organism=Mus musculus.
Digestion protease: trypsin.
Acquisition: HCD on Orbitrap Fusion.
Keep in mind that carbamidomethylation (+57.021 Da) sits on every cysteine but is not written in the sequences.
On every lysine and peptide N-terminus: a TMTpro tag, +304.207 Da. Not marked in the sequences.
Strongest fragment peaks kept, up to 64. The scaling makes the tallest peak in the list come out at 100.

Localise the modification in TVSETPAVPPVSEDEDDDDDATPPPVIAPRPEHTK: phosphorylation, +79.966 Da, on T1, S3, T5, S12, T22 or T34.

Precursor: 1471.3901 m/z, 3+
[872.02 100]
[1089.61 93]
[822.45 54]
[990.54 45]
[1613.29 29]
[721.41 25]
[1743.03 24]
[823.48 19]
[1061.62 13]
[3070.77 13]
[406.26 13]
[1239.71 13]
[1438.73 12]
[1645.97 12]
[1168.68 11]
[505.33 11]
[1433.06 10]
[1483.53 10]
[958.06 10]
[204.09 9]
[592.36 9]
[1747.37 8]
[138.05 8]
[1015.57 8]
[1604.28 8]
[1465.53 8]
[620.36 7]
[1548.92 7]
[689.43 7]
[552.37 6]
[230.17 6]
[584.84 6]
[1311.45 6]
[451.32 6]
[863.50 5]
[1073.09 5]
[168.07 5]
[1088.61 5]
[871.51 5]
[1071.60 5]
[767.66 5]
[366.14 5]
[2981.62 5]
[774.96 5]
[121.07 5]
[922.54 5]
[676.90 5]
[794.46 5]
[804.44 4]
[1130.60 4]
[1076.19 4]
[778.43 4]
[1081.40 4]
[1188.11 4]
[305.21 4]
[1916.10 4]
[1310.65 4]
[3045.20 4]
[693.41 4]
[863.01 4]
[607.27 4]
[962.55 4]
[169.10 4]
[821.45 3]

Modified at S12: TVSETPAVPPVS(+79.97)EDEDDDDDATPPPVIAPRPEHTK. Localization to S12 is in line with b5 at 822.45, b7 at 990.54 and b8 at 1089.61; localization to T5 is not. Checked against b5 at 822.45, b7 at 990.54 and b8 at 1089.61: S12 fits, no fit for S3. A fit to y15++ at 958.06, y16++ at 1015.57 and y17++ at 1073.09 is obtained with S12 and not with T22.

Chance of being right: 0.99
Assigned peaks: 169.10 = int(PA), 305.21 = intact tag, 406.26 = b1, 451.32 = y1, 505.33 = b2, 552.37 = y2, 584.84 = y7++, 592.36 = b3, 620.36 = y8++, 676.90 = y9++, 689.43 = y3, 693.41 = a4, 721.41 = b4, 774.96 = y11++, 794.46 = a5, 804.44 = b5-H2O, 822.45 = b5, 863.01 = y13-H2O++, 863.50 = y13-NH3++, 872.02 = y13++, 922.54 = y14++, 958.06 = y15++, 962.55 = a7, 990.54 = b7, 1015.57 = y16++, 1061.62 = a8, 1073.09 = y17++, 1089.61 = b8, 1130.60 = y18++, 1168.68 = y7, 1188.11 = y19++, 1239.71 = y8, 1438.73 = p-H3PO4+++, 1548.92 = y11, 1613.29 = y27-H3PO4++, 1645.97 = y12, 1743.03 = y13